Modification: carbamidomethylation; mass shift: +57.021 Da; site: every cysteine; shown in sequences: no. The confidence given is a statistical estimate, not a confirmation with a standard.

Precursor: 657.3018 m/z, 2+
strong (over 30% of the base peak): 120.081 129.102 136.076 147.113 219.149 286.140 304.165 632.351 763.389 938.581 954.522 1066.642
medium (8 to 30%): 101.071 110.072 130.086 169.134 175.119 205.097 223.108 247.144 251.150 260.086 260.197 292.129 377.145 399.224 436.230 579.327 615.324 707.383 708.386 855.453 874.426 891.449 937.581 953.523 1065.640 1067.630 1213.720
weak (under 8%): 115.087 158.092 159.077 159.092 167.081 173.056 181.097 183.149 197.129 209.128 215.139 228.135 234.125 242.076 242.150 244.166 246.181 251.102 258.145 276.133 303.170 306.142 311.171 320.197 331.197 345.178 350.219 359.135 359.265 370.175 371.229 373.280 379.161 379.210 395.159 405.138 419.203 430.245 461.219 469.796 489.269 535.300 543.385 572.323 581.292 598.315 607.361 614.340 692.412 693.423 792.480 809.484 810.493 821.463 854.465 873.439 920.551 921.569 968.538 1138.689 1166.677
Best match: GDSYQMPVGGFR (near certain, 99%)
PTMs: none
Formula: C57H84N16O18S
Calculated mass: 1312.5870 Da
Mass error: +1.5 ppm
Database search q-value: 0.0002
Species: Neurospora crassa
Observed mass: 1312.589 Da
Annotated peaks: 101.071 [Q immonium] | 120.081 [F immonium] | 136.076 [Y immonium] | 158.092 [y1-17] | 173.056 [b2] | 175.119 [y1] | 242.076 [b3-18] | 260.086 [b3] | 311.171 [int(PVGG)] | 379.161 [int(SYQ)] | 379.210 [y3] | 405.138 [b4-18] | 419.203 [y4-17] | 436.230 [y4] | 535.300 [y5] | 615.324 [y6-17] | 632.351 [y6] | 763.389 [y7] | 874.426 [y8-17] | 891.449 [y8]

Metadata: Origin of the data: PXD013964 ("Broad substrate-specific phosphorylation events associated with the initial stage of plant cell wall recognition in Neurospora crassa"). Biological source: Neurospora crassa. Recorded for this sample: strain: FGSC 2489; genotype: wild type; medium: Vogel's salts, pre-grown on 2% sucrose; treatment: glucomannodextrins; dose: 2 mM; time: 2 minute. The digesting enzyme was trypsin. Instrument | Q Exactive.